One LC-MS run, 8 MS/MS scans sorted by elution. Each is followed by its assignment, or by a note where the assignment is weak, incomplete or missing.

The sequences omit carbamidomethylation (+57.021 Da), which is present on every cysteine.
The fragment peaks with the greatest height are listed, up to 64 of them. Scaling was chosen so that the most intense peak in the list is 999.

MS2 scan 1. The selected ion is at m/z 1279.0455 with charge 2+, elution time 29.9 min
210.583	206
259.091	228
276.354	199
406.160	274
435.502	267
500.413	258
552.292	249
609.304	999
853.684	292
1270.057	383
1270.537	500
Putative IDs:
#1 EEFVKTDDEDTHNNSADGGNHPK via the M+1 peak: 0.55
Peak labels: b_2 at 259.091 | b_3 at 406.160 | y_5 at 552.292 | y_6 at 609.304 | prec-17^2+ at 1270.057

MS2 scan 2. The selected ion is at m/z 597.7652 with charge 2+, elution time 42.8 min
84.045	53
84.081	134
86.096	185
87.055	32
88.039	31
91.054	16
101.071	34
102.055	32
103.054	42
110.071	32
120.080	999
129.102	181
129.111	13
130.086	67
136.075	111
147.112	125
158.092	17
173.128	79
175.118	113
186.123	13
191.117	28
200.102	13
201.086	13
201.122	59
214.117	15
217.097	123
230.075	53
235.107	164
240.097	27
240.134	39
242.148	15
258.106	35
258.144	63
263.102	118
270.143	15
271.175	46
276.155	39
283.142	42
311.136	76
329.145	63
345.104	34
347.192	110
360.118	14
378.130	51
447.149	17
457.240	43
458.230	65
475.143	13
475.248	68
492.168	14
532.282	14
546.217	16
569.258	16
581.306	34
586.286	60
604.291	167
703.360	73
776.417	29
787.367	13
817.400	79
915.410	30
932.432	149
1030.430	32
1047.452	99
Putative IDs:
#1 FDN(deam)NVEQAEK: 0.99
PTMs: deamidation on N3 | Elemental formula: C50H75N13O21 | Monoisotopic mass: 1193.5200 Da | Precursor error: -3.5 ppm | Intensity explained: 73%
Peak labels: imm(E-18) at 84.045 | imm(K-17) at 84.081 | imm(N) at 87.055 | imm(D) at 88.039 | imm(Q) at 101.071 | imm(E) at 102.055 | imm(F) at 120.080 | y_1-18 at 129.102 | y_1-17 at 130.086 | y_1 at 147.112 | int NV-28 at 186.123 | int QA at 200.102 | int AE at 201.086 | int NV at 214.117 | int N(deam)N at 230.075 | a_2 at 235.107 | int EQ-18 at 240.097 | int EQ at 258.106 | y_2-18 at 258.144 | b_2 at 263.102 | y_2 at 276.155 | int N(deam)NV at 329.145 | int DN(deam)N at 345.104 | y_3 at 347.192 | b_3-18 at 360.118 | b_3 at 378.130 | y_4-18 at 457.240 | y_4-17 at 458.230 | b_4-17 at 475.143 | y_4 at 475.248 | b_4 at 492.168 | y_5-18 at 586.286 | y_5 at 604.291 | y_6 at 703.360 | y_7 at 817.400 | y_8-17 at 915.410 | y_8 at 932.432 | y_9 at 1047.452

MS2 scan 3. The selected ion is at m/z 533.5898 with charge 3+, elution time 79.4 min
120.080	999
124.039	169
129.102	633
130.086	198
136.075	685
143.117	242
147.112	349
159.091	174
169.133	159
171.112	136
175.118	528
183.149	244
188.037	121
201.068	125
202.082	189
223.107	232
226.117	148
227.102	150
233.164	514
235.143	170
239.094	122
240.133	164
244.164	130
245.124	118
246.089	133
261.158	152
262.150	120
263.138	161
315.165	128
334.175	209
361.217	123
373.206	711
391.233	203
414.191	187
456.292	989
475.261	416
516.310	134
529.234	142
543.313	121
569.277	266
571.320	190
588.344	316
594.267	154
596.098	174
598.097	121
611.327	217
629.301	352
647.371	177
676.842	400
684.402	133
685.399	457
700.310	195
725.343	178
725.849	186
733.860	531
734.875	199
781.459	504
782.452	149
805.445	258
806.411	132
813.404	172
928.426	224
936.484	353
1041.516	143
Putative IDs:
#1 MNMERPPIGYFSR via the M+1 peak: 0.99
PTMs: none | Elemental formula: C70H108N20O19S2 | Monoisotopic mass: 1596.7541 Da | Intensity explained: 29%
Peak labels: imm(F) at 120.080 | imm(Y) at 136.075 | y_1 at 175.118 | y_2-17 at 245.124 | b_2 at 246.089 | y_2 at 262.150 | int IGY at 334.175 | y_5 at 629.301 | y_11^2+ at 676.842 | y_12-17^2+ at 725.343 | y_12-17^2+ iso1 at 725.849 | y_12^2+ at 733.860 | y_8 at 936.484

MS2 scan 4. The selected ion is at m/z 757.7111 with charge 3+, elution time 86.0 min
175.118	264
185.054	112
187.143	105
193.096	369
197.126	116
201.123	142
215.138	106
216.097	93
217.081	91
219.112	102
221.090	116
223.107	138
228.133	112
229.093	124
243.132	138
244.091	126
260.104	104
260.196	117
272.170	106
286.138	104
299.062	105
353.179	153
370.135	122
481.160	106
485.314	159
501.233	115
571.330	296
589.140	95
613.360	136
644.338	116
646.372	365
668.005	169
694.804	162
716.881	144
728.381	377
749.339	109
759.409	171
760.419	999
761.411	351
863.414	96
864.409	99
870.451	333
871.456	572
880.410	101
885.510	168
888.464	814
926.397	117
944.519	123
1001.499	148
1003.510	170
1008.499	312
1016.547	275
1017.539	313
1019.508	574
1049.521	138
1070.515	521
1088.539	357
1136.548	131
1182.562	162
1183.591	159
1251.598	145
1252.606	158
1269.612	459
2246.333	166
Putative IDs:
#1 KIATAQDCLSYMQNGSELIK via the M+1 peak: 0.99
PTMs: only the fixed ones | Elemental formula: C96H160N26O33S2 | Monoisotopic mass: 2269.1083 Da | Intensity explained: 54%
Peak labels: y_3^2+ at 187.143 | int LS at 201.123 | int EL-28 at 215.138 | int QD-28 at 216.097 | int SE at 217.081 | int EL at 243.132 | int QD at 244.091 | int MQ at 260.104 | y_2 at 260.196 | b_5 at 485.314 | b_6 at 613.360 | y_6 at 646.372 | b_7 at 728.381 | y_7 at 760.419 | y_8-18 at 870.451 | y_8-17 at 871.456 | y_8 at 888.464 | b_9 at 1001.499 | y_9 at 1019.508 | b_10-18 at 1070.515 | b_10 at 1088.539 | y_10 at 1182.562 | b_11 at 1251.598 | y_11-17 at 1252.606 | y_11 at 1269.612

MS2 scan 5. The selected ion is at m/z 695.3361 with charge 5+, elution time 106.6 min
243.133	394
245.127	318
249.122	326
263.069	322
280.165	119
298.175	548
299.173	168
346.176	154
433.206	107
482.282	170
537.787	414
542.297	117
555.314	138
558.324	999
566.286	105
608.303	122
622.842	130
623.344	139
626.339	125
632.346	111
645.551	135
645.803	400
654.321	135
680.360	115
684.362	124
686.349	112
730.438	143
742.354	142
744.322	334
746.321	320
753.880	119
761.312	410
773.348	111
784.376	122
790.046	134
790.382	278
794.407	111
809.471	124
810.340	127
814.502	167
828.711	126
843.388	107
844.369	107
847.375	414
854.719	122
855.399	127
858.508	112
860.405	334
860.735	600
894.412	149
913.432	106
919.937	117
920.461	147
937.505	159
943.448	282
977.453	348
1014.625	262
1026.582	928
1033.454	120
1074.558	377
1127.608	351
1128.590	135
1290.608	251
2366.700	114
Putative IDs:
#1 TFPLSPFTPDTAN(deam)KDTDDFDGIHELHPTNVK via the M+2 peak: 0.50
#2 TFPLSPFTPDTANKDTDDFDGIHELHPTNVK via the M+3 peak: 0.35
Either deamidation, or the instrument picked a heavier isotope.
Peak labels, assuming the first: b_2 at 249.122 | int PLS-18 at 280.165 | int PLS at 298.175 | b_3 at 346.176 | int SPFT at 433.206 | y_9^2+ at 537.787 | int PLSPF at 542.297 | y_5 at 558.324 | y_11^2+ at 622.842 | y_11^2+ iso1 at 623.344 | y_12^2+ at 680.360 | y_13^2+ at 753.880 | y_21^3+ at 790.046 | y_21^3+ iso1 at 790.382 | y_15-17^2+ at 860.405 | y_23^3+ at 860.735 | y_24^3+ at 894.412 | y_8 at 937.505 | y_25^3+ at 943.448 | y_9 at 1074.558 | y_23^2+ at 1290.608

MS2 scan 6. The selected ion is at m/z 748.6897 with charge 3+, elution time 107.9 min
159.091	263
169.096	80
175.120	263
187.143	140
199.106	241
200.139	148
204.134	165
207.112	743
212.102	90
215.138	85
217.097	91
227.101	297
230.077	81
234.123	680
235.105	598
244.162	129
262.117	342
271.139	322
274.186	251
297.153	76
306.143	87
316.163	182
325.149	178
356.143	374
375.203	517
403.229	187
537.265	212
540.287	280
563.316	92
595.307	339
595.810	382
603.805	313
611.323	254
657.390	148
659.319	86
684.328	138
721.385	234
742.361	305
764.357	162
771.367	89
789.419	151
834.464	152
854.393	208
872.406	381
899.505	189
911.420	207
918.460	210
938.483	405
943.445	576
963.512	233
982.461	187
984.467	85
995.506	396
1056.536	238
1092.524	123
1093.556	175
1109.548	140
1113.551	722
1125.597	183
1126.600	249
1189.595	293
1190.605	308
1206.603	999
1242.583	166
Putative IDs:
#1 NFLVDFGDEPNGPVMAHEVR via the M+1 peak: 0.99
PTMs: none | Elemental formula: C99H147N27O31S | Monoisotopic mass: 2242.0477 Da | Intensity explained: 34%
Peak labels: y_1 at 175.120 | a_2 at 234.123 | b_2 at 262.117 | y_2 at 274.186 | b_3 at 375.203 | y_3 at 403.229 | y_4 at 540.287 | y_11^2+ at 603.805 | y_5 at 611.323 | y_12-18^2+ at 659.319 | y_6 at 742.361 | y_8 at 938.483 | y_18-18^2+ at 982.461 | y_9 at 995.506 | y_10-17 at 1092.524 | y_10 at 1109.548 | y_11 at 1206.603

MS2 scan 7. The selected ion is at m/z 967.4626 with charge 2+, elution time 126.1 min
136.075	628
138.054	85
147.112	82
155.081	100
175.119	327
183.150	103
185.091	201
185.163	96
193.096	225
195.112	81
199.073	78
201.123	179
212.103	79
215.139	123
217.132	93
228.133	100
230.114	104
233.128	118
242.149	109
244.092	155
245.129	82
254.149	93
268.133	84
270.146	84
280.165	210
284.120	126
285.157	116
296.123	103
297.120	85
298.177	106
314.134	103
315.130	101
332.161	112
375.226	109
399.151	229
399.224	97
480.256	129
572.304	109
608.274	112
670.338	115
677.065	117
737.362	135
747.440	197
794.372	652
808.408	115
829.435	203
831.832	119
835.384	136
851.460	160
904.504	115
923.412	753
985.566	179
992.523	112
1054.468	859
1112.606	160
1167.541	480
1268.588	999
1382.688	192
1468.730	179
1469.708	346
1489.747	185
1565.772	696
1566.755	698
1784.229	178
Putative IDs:
#1 GYFPSITLMEGGAETGFR via the M+1 peak: 0.99
PTMs: none | Elemental formula: C87H129N21O27S | Monoisotopic mass: 1931.9087 Da | Intensity explained: 56%
Peak labels: imm(Y) at 136.075 | y_1 at 175.119 | int PS at 185.091 | a_2 at 193.096 | int SI at 201.123 | int IT at 215.139 | int FP-28 at 217.132 | int EGG at 244.092 | int FP at 245.129 | int PSI-18 at 280.165 | int PSI at 298.177 | int EGGA at 315.130 | int FPS at 332.161 | int PSIT at 399.224 | y_4 at 480.256 | y_7 at 737.362 | y_8 at 794.372 | y_9 at 923.412 | y_10 at 1054.468 | y_11 at 1167.541 | y_12 at 1268.588 | y_14 at 1468.730 | y_15 at 1565.772

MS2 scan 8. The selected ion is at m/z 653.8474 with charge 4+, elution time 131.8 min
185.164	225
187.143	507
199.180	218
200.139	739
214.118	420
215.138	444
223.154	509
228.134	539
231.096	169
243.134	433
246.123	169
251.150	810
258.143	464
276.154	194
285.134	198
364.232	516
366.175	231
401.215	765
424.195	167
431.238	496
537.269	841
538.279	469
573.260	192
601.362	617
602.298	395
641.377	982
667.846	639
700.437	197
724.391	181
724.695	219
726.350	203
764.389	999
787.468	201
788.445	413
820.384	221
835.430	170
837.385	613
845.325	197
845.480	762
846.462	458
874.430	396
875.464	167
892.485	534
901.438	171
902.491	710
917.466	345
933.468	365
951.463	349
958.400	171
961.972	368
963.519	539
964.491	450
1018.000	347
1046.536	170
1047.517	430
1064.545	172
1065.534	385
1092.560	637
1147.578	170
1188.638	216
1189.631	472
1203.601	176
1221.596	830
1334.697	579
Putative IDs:
#1 VNILHLDEETLLEEAKNINFEK via the M+1 peak: 0.99
PTMs: none | Elemental formula: C116H187N29O39 | Monoisotopic mass: 2610.3541 Da | Intensity explained: 37%
Peak labels: b_2 at 214.118 | y_2-18 at 258.143 | y_2 at 276.154 | int ILH at 364.232 | int HLD at 366.175 | y_4 at 537.269 | y_9-17^2+ at 538.279 | y_10-18^2+ at 602.298 | y_11^2+ at 667.846 | y_12^2+ at 724.391 | y_18^3+ at 724.695 | y_6 at 764.389 | y_7-17 at 875.464 | y_7 at 892.485 | b_8-17 at 917.466 | y_8 at 963.519 | y_17^2+ at 1018.000 | y_9 at 1092.560 | y_10-18 at 1203.601 | y_10 at 1221.596 | y_11 at 1334.697

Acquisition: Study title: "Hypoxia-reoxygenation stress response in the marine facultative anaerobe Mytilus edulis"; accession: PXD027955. Sample species: Mytilus edulis. Sample details: material: digestive gland mitochondria; extract: phosphoprotein enrichment; treatment: hypoxia-reoxygenation (10 min anoxia, 15 min reoxygenation). Protein digestion was performed with trypsin. The instrument used was Q Exactive.